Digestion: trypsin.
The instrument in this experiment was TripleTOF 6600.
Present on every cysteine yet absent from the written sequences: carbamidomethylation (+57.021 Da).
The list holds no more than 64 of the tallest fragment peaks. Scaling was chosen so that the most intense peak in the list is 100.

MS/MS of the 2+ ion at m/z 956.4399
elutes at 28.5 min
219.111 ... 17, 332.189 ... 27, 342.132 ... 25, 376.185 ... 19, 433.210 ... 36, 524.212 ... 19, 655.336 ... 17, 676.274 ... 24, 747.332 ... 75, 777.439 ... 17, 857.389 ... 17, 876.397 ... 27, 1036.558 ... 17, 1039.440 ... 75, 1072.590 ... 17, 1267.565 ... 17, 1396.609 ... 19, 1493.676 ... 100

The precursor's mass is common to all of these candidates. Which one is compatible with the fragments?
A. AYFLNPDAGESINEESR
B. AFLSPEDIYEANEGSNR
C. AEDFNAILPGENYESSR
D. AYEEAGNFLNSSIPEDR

B, i.e. AFLSPEDIYEANEGSNR. Counting the matched b and y ions gives 0 for A, 11 for B, 0 for C and 2 for D.

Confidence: confident, 99%
What each peak is: 219.111: b2+; 332.189: b3+; 342.132: internal PED; 376.185: y3+; 433.210: y4+; 676.274: y6+; 747.332: y7+; 876.397: y8+; 1039.440: y9+; 1267.565: y11+; 1396.609: y12+; 1493.676: y13+